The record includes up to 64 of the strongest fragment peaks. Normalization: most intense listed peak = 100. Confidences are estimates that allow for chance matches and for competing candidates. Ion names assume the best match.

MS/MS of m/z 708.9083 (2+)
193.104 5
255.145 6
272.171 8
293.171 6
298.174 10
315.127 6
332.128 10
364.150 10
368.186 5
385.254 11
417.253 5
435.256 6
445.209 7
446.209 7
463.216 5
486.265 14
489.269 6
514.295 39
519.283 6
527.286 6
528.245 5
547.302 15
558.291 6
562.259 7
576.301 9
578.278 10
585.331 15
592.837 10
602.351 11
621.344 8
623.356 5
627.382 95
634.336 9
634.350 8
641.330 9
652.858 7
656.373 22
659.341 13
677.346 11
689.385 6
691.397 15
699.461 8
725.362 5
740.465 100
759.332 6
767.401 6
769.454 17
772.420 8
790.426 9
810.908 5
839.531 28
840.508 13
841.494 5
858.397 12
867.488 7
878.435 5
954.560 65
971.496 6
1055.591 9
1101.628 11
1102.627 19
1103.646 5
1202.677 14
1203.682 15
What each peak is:
| m/z | ion |
|---|---|
| 272.171 | y2 +PR |
| 385.254 | y3 +I |
| 514.295 | y4 +E |
| 627.382 | y5 +I |
| 740.465 | y6 +L |
| 839.531 | y7 +V |
| 954.560 | y8 +D |
| 1101.628 | y9 +F |
| 1202.677 | y10 +T |
| 578.278 | b5 |
| 677.346 | b6 +V |
| 790.426 | b7 +L |
| 255.145 | y2-NH3 |
| 592.837 | y10-H2O²⁺ |
| 298.174 | b3-H2O |
| 659.341 | b6-H2O |
| 772.420 | b7-H2O |
| 364.150 | internal-TFD |
| 463.216 | internal-TFDV |
| 1203.682 | y10 13C |
First choice: LTTFDVLIEIPR
Certainty: almost certain, 99%
Molecular formula: C66H109N15O19
Error: -0.3 ppm
Intensity explained: 56%
Bond coverage: 9 of 11
Order not shown by the fragments: L1-T2, P11-R12
Likely interfering peptide: AMEIGADAVLVNTAIAVAGNPK (3+), giving b3 332.128, b4 445.209, y5 486.265, y6 585.331, y7 656.373, b8 759.332, y8 769.454, b9 858.397

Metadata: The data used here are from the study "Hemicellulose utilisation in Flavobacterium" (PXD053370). organism=Flavobacterium sp. F52. Proteolysis: trypsin. The mass spectrometer used for acquisition was Orbitrap Fusion.